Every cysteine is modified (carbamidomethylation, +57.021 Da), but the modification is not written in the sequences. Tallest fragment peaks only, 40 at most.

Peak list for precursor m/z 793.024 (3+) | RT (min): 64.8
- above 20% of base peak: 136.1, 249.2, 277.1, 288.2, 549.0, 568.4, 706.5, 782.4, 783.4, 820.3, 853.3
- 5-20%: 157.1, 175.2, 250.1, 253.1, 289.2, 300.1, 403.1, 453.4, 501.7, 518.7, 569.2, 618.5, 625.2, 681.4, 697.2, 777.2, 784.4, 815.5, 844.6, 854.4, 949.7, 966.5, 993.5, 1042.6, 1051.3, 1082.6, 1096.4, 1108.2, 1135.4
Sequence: YLADEHDHDLSDLATYDDIR [secure, 99%]
Mods: none; Chemical formula: C102H149N27O39; Calculated monoisotopic mass: 2376.0506 Da; Matched intensity: 70%; Backbone bonds with an ion: 9 of 19; Protein: Primosomal protein (MSMEI_1644, I7G4K7); Residues: 303-322; Taxon: Mycolicibacterium smegmatis; Neutral mass: 2376.050 Da
Peak identities:
- 136.1: imm(Y)
- 157.1: y1-H2O
- 175.2: y1
- 249.2: a2
- 277.1: b2
- 288.2: y2
- 403.1: y3
- 549.0: b9^2+
- 681.4: y5
- 697.2: b12-H2O^2+ or b18^3+
- 706.5: b12^2+
- 782.4: y6
- 783.4: y6 isotope
- 853.3: y7
- 854.4: y7 isotope
- 966.5: y8
- 1051.3: y18^2+
- 1096.4: b9

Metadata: The specimen is from Mycolicibacterium smegmatis. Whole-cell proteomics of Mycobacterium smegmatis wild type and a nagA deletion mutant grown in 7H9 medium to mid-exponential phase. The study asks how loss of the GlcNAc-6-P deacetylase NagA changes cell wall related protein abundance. Conditions of this sample: material: whole cells; medium: Middlebrook 7H9; time: mid-exponential phase (OD600 0.8); genotype: wild type. Proteins were digested with trypsin. The mass spectrometer used for acquisition was Orbitrap Fusion. Low-resolution MS/MS; allow 0.5 m/z on fragment masses.